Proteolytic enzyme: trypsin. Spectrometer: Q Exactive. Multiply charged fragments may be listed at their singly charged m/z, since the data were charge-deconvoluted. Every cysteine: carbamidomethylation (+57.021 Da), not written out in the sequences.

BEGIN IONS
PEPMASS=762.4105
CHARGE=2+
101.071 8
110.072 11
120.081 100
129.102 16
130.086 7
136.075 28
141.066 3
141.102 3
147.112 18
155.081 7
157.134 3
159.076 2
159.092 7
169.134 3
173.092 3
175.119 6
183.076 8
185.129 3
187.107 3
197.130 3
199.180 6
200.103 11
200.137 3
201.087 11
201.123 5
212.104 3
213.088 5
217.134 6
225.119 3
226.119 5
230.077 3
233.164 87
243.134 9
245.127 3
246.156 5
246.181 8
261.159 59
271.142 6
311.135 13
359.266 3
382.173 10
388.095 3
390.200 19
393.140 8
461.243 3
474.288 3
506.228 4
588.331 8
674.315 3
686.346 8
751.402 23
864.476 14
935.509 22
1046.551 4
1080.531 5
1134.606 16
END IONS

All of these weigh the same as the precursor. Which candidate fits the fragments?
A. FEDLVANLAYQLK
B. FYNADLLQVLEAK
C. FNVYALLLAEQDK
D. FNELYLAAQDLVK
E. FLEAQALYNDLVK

E, that is, FLEAQALYNDLVK.

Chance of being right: 0.99
Peak annotations: {"imm(Q)": 101.071, "imm(F)": 120.081, "y(1)-H2O": 129.102, "y(1)-NH3": 130.086, "imm(Y)": 136.075, "y(1)": 147.112, "internal-AL-CO": 157.134, "internal-EA-CO": 173.092, "internal-EA-H2O": 183.076, "internal-AL": 185.129, "internal-AQ": 200.103, "internal-EA": 201.087, "internal-ND": 230.077, "a(2)": 233.164, "internal-LE": 243.134, "y(2)": 246.181, "b(2)": 261.159, "y(3)": 359.266, "b(3)": 390.200, "internal-YND": 393.140, "b(4)": 461.243, "y(4)": 474.288, "y(5)": 588.331, "y(6)": 751.402, "y(7)": 864.476, "y(8)": 935.509, "y(9)-NH3": 1046.551, "y(10)": 1134.606}